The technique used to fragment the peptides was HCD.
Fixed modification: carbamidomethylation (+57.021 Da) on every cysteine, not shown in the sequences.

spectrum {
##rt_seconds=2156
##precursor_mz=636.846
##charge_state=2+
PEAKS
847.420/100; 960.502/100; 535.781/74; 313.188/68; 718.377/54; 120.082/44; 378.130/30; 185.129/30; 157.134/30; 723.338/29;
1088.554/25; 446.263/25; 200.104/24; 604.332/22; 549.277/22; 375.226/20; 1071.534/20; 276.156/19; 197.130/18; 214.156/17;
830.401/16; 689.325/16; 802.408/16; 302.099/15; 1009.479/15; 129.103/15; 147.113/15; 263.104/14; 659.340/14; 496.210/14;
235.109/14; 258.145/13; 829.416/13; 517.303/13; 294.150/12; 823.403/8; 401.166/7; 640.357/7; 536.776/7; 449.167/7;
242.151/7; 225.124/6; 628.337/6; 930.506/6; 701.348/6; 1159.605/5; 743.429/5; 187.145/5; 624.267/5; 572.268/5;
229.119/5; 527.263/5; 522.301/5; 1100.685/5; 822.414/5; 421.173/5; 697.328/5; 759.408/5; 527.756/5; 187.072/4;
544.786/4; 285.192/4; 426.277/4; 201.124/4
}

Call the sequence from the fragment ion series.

The precursor at m/z 636.846, charge 2+, has a neutral mass of 1271.677 Da.

Start at 19.018 (water plus a proton) and follow the y series from the C-terminus:
y1 147.113: +128.095 = K
y2 276.156: +129.043 = tentatively E
y3 375.226: +99.070 = V
y4 446.263: +71.037 = A
y5 517.303: +71.040 = A
y6 604.332: +87.029 = S
y7 718.377: +114.045 = N
y8 847.420: +129.043 = E
y9 960.502: +113.082 = L/I
y10 1088.554: +128.052 = Q
y11 1159.605: +71.051 = A
Difference between MH+ and the last y ion: 113.08 = L/I

b ions, from the N-terminus, starting at a proton (1.007):
b2 185.129: +184.122 = a gap consistent with A + L/I
b3 313.188: +128.059 = Q
b4 426.277: +113.089 = L/I

Partial sequence: LAQLENSAAV<129.043>K. L = Leu or Ile.

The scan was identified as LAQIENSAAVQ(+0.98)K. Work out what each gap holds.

The gap of 129.043 is Q(+0.98), calculated 129.043.
Total: 1271.672 Da calculated, 1271.677 Da from the precursor.

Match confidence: almost certain
Peak assignments:
147.113  y(1)
276.156  y(2)
375.226  y(3)
446.263  y(4)
517.303  y(5)
604.332  y(6)
718.377  y(7)
847.420  y(8)
960.502  y(9)
1088.554  y(10)
544.786  y(10)^2
1159.605  y(11)
185.129  b(2)
313.188  b(3)
426.277  b(4)
129.103  y(1)-H2O
258.145  y(2)-H2O
701.348  y(7)-NH3
829.416  y(8)-H2O
1071.534  y(10)-NH3
535.781  y(10)-H2O^2
157.134  a(2)
285.192  a(3)
628.337  p-NH3^2
200.104  internal AQ
201.124  internal VQ(+0.98)-CO
214.156  internal QI-CO
229.119  internal VQ(+0.98)
242.151  internal QI